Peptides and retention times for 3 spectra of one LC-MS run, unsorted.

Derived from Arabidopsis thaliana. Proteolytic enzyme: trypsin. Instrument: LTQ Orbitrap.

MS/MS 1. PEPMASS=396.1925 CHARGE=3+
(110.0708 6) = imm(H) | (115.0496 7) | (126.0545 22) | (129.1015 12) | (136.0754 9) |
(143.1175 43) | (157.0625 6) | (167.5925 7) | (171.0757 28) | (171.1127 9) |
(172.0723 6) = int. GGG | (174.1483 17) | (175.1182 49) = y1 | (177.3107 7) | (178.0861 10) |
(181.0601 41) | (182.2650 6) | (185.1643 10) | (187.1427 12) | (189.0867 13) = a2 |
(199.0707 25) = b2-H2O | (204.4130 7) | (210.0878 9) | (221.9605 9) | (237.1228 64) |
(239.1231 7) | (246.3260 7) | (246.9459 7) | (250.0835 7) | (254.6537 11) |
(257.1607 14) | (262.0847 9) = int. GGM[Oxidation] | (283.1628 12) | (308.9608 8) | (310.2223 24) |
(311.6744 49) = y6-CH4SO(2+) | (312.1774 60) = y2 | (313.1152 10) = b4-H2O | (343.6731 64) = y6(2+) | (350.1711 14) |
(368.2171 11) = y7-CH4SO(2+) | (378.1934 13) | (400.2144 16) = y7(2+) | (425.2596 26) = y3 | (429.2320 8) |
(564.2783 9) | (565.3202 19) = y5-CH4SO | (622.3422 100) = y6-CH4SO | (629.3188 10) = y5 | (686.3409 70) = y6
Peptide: ESGGGLGGM[Oxidation]LHR [very strong, 99%]
Recorded at 38.8 min

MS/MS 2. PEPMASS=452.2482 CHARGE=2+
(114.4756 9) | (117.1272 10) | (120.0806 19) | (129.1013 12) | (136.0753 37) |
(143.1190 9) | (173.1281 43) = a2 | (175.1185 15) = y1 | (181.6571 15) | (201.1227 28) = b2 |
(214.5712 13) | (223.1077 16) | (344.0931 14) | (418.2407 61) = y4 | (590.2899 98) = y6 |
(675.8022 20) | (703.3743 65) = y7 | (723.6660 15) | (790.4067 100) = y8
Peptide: ISIGDVGSR [strong, 95%]
Recorded at 51.2 min

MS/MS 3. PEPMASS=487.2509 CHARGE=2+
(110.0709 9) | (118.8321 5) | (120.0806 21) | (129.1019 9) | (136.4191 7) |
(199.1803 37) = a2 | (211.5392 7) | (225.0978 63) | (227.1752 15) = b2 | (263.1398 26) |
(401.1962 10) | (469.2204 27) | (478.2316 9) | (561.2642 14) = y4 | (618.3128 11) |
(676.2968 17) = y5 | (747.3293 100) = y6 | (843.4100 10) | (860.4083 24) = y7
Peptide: ILADQEER [strong, 95%]
Recorded at 32.7 min